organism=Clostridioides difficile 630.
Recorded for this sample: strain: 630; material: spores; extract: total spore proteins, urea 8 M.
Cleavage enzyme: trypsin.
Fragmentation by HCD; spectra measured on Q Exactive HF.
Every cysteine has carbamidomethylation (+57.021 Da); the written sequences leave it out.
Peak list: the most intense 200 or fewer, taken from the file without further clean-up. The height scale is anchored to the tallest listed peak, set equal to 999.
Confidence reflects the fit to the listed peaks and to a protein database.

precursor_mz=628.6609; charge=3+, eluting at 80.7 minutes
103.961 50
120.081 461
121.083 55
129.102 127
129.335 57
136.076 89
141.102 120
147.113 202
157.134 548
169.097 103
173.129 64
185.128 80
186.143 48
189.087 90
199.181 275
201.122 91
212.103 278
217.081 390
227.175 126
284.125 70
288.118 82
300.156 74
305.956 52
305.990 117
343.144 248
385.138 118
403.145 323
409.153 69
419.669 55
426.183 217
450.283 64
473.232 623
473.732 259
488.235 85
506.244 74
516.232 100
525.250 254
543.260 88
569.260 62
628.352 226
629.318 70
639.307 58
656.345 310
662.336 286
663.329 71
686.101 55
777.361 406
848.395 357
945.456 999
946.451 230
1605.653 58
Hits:
* AIPNMTVLVPADGVETEK, 0.90
Mods: none
Formula: C82H138N20O28S
Monoisotopic mass: 1882.9710 Da
Error: -5.4 ppm
Bonds covered: 7 of 17
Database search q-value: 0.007
Organism: Clostridioides difficile
Neutral mass: 1882.961 Da
Annotation: y1-H2O at 129.102, PA-CO internal at 141.102, y1 at 147.113, a2 at 157.134, PA internal at 169.097, TV-CO internal at 173.129, b2 at 185.128, TV internal at 201.122, PN internal at 212.103, PAD internal at 284.125, PNM internal at 343.144, y9(2+) at 473.232, y9(2+) isotope at 473.732, y4-H2O at 488.235, y4 at 506.244, PNMTV internal at 543.260, PADGVE internal at 569.260, PNMTVL internal at 656.345, y6 at 662.336, y7 at 777.361, y8 at 848.395, y9 at 945.456, y9 isotope at 946.451